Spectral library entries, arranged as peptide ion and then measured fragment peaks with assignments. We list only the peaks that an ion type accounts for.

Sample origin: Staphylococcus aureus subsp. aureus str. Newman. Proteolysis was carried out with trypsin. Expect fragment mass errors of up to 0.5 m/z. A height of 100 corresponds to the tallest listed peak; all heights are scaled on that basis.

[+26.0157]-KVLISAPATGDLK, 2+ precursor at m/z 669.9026
260.21:12 y2+
367.39:10 b3+
452.52:12 a4+
567.50:12 b5+
638.67:37 b6+
660.74:79 parent-H2O++
701.50:61 y7+
772.59:32 y8+
806.59:11 b8+
859.63:100 y9+
972.67:46 y10+
1079.80:41 b11+
1085.77:95 y11+
1184.95:20 y12+
Probability correct: 85%

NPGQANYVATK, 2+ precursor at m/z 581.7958
195.03:3 b2-NH3+
212.11:5 b2+
248.27:3 y2+
251.11:4 b3-H2O+
319.29:8 y3+
380.27:5 b4-NH3+
397.27:5 b4+
418.33:4 y4+
447.80:3 y8++
467.60:9 y9-H2O++
468.27:20 b5+
476.36:4 y9++
524.82:100 y10++
572.69:91 parent-H2O++
695.44:15 y6+
728.35:4 b7-NH3+
766.44:35 y7+
844.49:4 b8+
894.52:20 y8+
915.59:3 b9+
951.61:13 y9+
Probability correct: 99%

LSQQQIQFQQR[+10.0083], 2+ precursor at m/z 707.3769
423.28:10 y3-H2O+
440.23:14 b4-NH3+
441.41:30 y3+
585.27:19 b5+
588.41:76 y4+
607.34:27 y9++
680.53:23 b6-H2O+
681.42:28 b6-NH3+
698.24:100 parent-H2O++
716.48:87 y5+
808.55:13 b7-H2O+
826.58:28 b7+
829.56:53 y6+
957.65:34 y7+
973.62:17 b8+
1085.74:38 y8+
1086.68:13 y8+ isotope
1101.64:19 b9+
Probability correct: 99%